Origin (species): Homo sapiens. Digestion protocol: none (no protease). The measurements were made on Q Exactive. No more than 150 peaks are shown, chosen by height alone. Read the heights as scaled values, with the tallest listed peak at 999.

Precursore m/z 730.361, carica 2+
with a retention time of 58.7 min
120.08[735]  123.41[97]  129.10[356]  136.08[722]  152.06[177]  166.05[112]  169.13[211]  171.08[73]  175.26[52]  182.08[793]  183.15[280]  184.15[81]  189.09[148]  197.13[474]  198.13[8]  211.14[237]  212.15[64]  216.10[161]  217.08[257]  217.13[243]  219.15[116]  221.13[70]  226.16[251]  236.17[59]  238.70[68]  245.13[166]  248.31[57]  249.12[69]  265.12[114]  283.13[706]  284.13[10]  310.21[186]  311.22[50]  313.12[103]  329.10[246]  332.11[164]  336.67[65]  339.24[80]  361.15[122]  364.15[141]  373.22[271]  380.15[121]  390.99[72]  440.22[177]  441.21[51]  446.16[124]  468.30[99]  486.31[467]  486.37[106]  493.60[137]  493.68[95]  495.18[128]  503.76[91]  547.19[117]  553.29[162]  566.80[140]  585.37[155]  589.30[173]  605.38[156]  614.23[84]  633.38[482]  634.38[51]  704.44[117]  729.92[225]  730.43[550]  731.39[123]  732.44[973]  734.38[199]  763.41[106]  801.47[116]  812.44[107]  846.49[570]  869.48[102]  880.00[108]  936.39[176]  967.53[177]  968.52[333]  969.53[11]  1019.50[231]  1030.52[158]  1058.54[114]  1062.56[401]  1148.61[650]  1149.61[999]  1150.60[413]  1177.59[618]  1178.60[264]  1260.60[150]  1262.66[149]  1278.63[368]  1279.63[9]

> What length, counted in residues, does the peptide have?
Peptide length = 12 residues.

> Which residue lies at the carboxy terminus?
Tyrosine, Y.

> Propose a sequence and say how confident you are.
{"FPKIFVNTDDTY": 0.99}

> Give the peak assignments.
732.44 is b(6), 182.08 is y(1), 120.08 is immonium F, 136.08 is immonium Y, 283.13 is y(2), 1177.59 is b(10), 846.49 is b(7), 633.38 is b(5), 486.31 is b(4), 1062.56 is b(9), 1278.63 is b(11), 373.22 is b(3), 1178.60 is b(10) M+1, 217.08 is int(TD), 226.16 is int(PK), 217.13 is a(2), 589.30 is b(10)(2+), 245.13 is b(2), 332.11 is int(TDD), 216.10 is int(NT), 605.38 is a(5), 585.37 is int(PKIFV), 189.09 is int(TD-CO), 495.18 is y(4)-H2O, 380.15 is y(3)-H2O, 704.44 is a(6), 265.12 is y(2)-H2O, 468.30 is b(4)-H2O, 614.23 is y(5), 339.24 is int(PKI), 634.38 is b(5) M+1, 284.13 is y(2) M+1, 1279.63 is b(11) M+1

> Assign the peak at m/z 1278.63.
Identity of m/z 1278.63: b(11) - the first 11 residues (FPKIFVNTDDT), charge 1+.

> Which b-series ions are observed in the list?
b2, b3, b4, b5, b6, b7, b9, b10 and b11.